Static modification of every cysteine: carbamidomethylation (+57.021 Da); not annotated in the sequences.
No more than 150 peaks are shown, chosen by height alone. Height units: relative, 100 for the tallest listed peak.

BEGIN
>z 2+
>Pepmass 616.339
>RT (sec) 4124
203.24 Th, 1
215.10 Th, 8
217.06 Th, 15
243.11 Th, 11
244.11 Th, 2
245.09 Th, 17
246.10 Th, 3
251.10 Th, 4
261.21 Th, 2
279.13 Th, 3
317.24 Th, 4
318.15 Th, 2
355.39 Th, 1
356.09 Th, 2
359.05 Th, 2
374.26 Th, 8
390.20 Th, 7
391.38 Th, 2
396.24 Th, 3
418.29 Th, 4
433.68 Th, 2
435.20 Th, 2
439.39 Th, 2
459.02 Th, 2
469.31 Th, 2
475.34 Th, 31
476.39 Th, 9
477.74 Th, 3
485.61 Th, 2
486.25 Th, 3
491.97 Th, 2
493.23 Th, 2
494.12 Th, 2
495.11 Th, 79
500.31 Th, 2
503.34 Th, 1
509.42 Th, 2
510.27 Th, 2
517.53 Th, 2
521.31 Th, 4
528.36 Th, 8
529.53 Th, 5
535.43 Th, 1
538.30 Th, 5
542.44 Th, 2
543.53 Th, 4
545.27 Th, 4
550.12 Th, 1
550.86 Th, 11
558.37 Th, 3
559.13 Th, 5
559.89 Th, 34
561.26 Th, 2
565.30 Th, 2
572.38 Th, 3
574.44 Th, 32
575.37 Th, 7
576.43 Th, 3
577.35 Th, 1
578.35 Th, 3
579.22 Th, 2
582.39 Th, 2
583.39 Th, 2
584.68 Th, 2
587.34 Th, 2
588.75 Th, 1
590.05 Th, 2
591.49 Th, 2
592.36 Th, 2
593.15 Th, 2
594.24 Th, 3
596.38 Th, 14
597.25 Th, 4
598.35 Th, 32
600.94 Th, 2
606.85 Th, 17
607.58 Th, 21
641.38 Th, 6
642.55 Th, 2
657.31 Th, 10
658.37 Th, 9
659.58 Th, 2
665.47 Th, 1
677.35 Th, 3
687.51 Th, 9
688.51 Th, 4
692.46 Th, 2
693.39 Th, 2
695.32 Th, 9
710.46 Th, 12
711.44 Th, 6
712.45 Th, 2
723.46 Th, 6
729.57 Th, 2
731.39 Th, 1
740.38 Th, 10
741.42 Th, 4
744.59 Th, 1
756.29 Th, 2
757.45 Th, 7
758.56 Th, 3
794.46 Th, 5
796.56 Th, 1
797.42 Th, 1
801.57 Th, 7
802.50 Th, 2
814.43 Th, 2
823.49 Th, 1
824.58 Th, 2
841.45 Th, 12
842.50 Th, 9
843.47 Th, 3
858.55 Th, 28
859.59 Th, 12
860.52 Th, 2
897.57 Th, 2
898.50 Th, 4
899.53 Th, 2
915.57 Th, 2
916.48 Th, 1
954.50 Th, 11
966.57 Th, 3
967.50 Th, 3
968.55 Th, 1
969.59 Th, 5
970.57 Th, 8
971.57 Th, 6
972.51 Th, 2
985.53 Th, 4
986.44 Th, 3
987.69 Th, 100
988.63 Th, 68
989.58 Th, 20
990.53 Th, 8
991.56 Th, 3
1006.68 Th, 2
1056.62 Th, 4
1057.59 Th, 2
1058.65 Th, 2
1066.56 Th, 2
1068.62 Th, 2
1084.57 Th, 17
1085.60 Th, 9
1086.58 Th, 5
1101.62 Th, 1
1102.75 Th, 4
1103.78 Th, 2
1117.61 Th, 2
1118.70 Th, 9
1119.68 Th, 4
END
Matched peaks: y3 at 317.24, y4 at 418.29, y5 at 475.34, y6 at 574.44, y7 at 687.51, y8 at 801.57, y9 at 858.55, y10 at 987.69, y11 at 1118.70, y11++ at 559.89, b2 at 245.09, b3 at 374.26, b5 at 545.27, b6 at 658.37, b7 at 757.45, b8 at 814.43, b9 at 915.57, y9-NH3 at 841.45, y10-H2O at 969.59, y10-NH3 at 970.57, y11-H2O++ at 550.86, b5-NH3 at 528.36, b6-NH3 at 641.38, b7-NH3 at 740.38, b9-NH3 at 898.50, b10-H2O at 954.50, a2 at 217.06, precursor-H2O++ at 607.58, y5 iso1 at 476.39, y6 iso1 at 575.37, b6-NH3 iso1 at 642.55, y7 iso1 at 688.51, b7-NH3 iso1 at 741.42, b7 iso1 at 758.56, y8 iso1 at 802.50, y9 iso1 at 859.59, b9-NH3 iso1 at 899.53, b9 iso1 at 916.48, y10-NH3 iso1 at 971.57, y10 iso1 at 988.63, y11 iso1 at 1119.68
Potential peptides:
1. IMEGNLVGTGLK - 0.99
PTMs: none
Calculated monoisotopic mass: 1230.6642 Da
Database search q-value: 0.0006
Protein: 6,7-dimethyl-8-ribityllumazine synthase (ribH, A0A7V9Z3C2)
Position in protein: 3-14
Species: Thermaerobacillus caldiproteolyticus

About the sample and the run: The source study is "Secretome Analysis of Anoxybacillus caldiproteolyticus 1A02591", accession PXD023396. The sample under study is from Thermaerobacillus caldiproteolyticus. The sample: strain: 1A02591; material: culture supernatant (secretome); medium: casein medium (0.3% casein, 0.2% yeast extract, artificial seawater, pH 7.5); time: 12 h growth at 55°C; extract: TCA/acetone precipitated proteins, trypsin digest; genome: JAEILW000000000. Cleaved with trypsin. Setup: LTQ Orbitrap Elite, CID. Expect fragment mass errors of up to 0.5 m/z.